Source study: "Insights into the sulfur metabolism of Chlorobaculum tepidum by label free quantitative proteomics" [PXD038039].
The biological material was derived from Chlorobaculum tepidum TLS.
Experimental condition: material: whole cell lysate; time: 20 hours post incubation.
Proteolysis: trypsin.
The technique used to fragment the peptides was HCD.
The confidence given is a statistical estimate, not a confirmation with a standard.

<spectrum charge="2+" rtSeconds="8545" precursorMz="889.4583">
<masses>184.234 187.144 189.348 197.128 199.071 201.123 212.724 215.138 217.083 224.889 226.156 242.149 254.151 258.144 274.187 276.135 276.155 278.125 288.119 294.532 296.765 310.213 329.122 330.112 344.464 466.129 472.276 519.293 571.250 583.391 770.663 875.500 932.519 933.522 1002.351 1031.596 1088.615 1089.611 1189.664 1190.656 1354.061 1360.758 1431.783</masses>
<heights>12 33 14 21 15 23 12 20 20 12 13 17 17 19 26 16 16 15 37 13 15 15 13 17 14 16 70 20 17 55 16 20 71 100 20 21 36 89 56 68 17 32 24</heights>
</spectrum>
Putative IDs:
1. DTMAGLTGVGYEPLVVR [99%]
Molecular formula: C78H128N20O25S
Theoretical neutral mass: 1776.9080 Da
Mass error: -3.4 ppm
Bonds covered: 8 of 16
Protein's organism: Chlorobaculum tepidum
Explained peaks: 932.519 is y8, 1189.664 is y11, 583.391 is y5, 1088.615 is y10, 274.187 is y2, 1031.596 is y9, 875.500 is y7, 217.083 is b2, 258.144 is int(TGV), 330.112 is b3-H2O, 242.149 is int(AGL), 571.250 is b6-H2O, 199.071 is b2-H2O, 310.213 is int(PLV)